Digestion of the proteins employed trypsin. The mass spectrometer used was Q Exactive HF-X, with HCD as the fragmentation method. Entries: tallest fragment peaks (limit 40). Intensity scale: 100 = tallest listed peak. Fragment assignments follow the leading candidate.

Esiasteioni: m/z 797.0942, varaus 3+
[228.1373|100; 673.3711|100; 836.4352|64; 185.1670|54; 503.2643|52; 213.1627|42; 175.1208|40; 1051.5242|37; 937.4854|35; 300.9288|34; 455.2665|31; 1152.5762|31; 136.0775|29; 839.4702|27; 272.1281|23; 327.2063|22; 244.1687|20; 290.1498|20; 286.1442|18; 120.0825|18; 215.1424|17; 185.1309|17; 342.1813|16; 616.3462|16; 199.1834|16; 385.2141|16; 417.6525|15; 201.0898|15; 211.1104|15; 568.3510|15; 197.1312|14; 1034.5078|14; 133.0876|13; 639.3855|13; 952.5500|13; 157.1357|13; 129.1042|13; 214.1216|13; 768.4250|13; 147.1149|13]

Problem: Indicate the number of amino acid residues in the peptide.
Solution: 22 residues long.

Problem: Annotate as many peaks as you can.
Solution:
- 136.0775: immonium Y
- 157.1357: internal-LA-CO
- 175.1208: y1
- 185.1309: internal-LA
- 197.1312: internal-LT-H2O
- 201.0898: internal-AE
- 211.1104: b2-NH3
- 214.1216: internal-NV
- 215.1424: internal-LT
- 228.1373: b2
- 272.1281: internal-AEA
- 286.1442: internal-IGD
- 290.1498: y2
- 327.2063: b3
- 342.1813: internal-NVQ
- 385.2141: internal-LAEA
- 455.2665: b4
- 503.2643: y4
- 568.3510: b5
- 616.3462: y5
- 639.3855: b6
- 673.3711: y6
- 768.4250: b7
- 836.4352: y7
- 839.4702: b8
- 937.4854: y8
- 952.5500: b9
- 1034.5078: y9-NH3
- 1051.5242: y9
- 1152.5762: y10

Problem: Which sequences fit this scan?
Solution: INVQLAEAIGDLTNTYGINVDR, probability 99%